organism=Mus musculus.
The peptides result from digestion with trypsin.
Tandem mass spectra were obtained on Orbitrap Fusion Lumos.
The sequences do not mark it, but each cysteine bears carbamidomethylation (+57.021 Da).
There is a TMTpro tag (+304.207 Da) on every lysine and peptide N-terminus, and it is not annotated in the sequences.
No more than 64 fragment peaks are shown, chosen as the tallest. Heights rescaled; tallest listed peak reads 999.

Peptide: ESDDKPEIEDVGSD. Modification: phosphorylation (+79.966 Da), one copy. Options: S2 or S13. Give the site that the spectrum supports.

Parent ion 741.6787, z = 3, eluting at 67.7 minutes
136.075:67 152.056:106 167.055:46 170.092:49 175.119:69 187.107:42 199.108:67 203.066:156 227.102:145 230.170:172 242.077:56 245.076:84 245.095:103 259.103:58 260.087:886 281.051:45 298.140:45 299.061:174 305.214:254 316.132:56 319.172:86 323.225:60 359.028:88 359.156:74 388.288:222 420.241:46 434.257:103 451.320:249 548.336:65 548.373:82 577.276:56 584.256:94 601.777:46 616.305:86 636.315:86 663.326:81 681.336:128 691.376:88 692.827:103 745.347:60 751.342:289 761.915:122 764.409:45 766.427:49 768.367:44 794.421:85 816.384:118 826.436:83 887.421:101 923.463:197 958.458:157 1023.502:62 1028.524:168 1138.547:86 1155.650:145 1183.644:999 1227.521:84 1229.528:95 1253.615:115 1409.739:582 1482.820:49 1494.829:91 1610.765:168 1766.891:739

S13 carries the modification: ESDDKPEIEDVGS[+79.9663]D. Looking at b5 at 1183.644, b7 at 1409.739 and b10 at 1766.891, the match is with S13, not with S2.

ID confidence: firm
Peak identities: PE-CO internal = 199.11, y2-H3PO4 = 203.07, PE internal = 227.10, ED internal = 245.08, y3-H3PO4 = 260.09, intact tag = 305.21, y4-H3PO4 = 359.16, b1 = 434.26, DK internal = 548.34, PEIED internal = 584.26, b3 = 636.32, b4 = 751.34, b8^2 = 761.92, b9^2 = 826.44, a5 = 1155.65, b5 = 1183.64, b7 = 1409.74, b10 = 1766.89